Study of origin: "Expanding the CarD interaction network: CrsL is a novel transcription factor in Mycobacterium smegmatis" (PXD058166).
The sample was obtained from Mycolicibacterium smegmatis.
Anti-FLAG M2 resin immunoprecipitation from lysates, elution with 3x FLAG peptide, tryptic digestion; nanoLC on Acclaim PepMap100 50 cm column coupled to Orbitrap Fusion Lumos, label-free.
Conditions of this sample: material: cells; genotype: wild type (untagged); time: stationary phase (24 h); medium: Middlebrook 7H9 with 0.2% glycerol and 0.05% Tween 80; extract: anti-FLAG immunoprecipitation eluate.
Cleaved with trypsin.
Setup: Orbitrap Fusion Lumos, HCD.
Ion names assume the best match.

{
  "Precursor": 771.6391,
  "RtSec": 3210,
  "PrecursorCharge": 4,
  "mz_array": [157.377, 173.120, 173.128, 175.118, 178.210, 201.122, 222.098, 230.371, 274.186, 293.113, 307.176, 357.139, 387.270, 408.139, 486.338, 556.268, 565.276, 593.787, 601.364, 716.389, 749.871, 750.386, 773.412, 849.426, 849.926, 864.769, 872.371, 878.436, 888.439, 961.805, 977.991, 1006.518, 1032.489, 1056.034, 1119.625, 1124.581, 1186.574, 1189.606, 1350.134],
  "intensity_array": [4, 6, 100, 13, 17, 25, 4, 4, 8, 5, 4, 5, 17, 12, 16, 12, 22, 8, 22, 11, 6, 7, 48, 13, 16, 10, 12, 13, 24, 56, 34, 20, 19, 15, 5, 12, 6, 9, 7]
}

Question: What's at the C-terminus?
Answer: Arginine, i.e. R.

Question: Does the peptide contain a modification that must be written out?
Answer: No, nothing to report.

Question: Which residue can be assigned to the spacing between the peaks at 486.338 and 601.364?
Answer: The step is 115.026; aspartate (D) has residue mass 115.027 and matches it.

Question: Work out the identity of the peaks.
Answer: y1 = 175.118 | y2 = 274.186 | y3 = 387.270 | y4 = 486.338 | y5 = 601.364 | y6 = 716.389 | y7 = 773.412 | y8 = 888.439 | y10 = 1032.489 | y11²⁺ = 565.276 | y12 = 1186.574 | y12²⁺ = 593.787 | y20²⁺ = 1006.518 | y22²⁺ = 1124.581 | y27³⁺ = 961.805 | y28⁴⁺ = 749.871 | b2 = 201.122 | b15²⁺ = 849.426 | b18²⁺ = 977.991 | y11-H2O²⁺ = 556.268 | a2 = 173.128 | int. YE = 293.113 | int. PGSD = 357.139 | int. YED = 408.139 | b15²⁺+i = 849.926

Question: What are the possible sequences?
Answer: SIYEDVEHVALVRGEISGPGSDGDDVLVR - confident, 99%